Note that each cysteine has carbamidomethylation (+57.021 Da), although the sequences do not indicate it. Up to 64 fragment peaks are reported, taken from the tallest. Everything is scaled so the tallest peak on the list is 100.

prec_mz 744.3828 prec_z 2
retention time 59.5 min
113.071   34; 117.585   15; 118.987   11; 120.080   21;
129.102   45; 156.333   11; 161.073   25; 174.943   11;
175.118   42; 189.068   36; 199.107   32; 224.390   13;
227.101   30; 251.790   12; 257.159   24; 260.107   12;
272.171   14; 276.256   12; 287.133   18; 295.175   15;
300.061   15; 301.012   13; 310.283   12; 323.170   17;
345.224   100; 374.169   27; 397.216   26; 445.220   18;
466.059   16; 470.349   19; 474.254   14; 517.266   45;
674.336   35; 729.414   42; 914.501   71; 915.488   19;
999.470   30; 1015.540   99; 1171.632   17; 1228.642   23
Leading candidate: GMAGGVTGQLVGDGLR - 99%
Molecular formula: C61H106N20O21S | Cleavages seen: 9 of 15 | Source protein: DNA translocase FtsK 2 (ftsK, A0A0K2G7I9) | Observed mass: 1486.751 Da | Stretches of unproven order: G1-M2, G5-V6, G8-Q9, L10-V11, G12-D13, G14-L15
Fragment assignments: 161.073 [a2], 175.118 [y1], 189.068 [b2], 260.107 [b3], 287.133 [int TGQ], 345.224 [y3], 517.266 [y5], 729.414 [y7], 914.501 [y9], 1015.540 [y10], 1171.632 [y12], 1228.642 [y13]

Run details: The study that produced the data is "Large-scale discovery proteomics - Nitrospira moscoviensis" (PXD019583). Sample species: Nitrospira moscoviensis. Conditions of this sample: run type: fraction series; strain: M-1; genome: NZ_CP011801.1; material: cells; medium: NOB mineral salts medium with nitrite; setting: membrane bioreactor, steady state; extract: soluble protein fraction, high pH reversed-phase fractionated; fraction: high pH fraction 5. Cleavage enzyme: trypsin. MS instrument: Q Exactive.